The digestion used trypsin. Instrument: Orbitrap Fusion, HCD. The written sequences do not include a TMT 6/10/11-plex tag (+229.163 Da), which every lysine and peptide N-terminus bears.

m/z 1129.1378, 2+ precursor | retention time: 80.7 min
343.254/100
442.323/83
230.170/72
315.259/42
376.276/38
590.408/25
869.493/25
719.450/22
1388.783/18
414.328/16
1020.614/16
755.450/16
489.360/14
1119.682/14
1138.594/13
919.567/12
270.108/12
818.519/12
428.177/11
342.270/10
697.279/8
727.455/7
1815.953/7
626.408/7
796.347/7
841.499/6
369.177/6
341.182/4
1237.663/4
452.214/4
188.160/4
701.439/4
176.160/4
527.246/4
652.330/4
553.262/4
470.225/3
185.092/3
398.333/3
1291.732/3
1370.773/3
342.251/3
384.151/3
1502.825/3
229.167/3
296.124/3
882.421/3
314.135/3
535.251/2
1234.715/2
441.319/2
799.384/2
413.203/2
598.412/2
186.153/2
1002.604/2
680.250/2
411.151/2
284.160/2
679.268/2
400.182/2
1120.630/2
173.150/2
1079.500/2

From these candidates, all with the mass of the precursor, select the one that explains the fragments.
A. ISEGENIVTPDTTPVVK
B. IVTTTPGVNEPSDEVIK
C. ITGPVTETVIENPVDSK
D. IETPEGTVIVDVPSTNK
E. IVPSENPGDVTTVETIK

Best fit: E
Count of matched b and y ions: 2 for A, 5 for B, 2 for C, 2 for D and 20 for E.

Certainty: high
Peak identities: 376.276 -> y1; 489.360 -> y2; 590.408 -> y3; 719.450 -> y4; 818.519 -> y5; 919.567 -> y6; 1020.614 -> y7; 1119.682 -> y8; 1234.715 -> y9; 1291.732 -> y10; 1388.783 -> y11; 1502.825 -> y12; 1815.953 -> y15; 343.254 -> b1; 442.323 -> b2; 626.408 -> b4; 755.450 -> b5; 869.493 -> b6; 1138.594 -> b9; 1237.663 -> b10; 701.439 -> y4-H2O; 1002.604 -> y7-H2O; 1370.773 -> y11-H2O; 315.259 -> a1; 414.328 -> a2; 598.412 -> a4; 727.455 -> a5; 841.499 -> a6; 1120.630 -> prec-NH3++; 185.092 -> internal-PS; 270.108 -> internal-PGD; 284.160 -> internal-VPS; 296.124 -> internal-PSE-H2O; 314.135 -> internal-PSE; 369.177 -> internal-PGDV; 384.151 -> internal-NPGD; 413.203 -> internal-VPSE; 428.177 -> internal-PSEN; 470.225 -> internal-PGDVT; 230.170 -> tag ion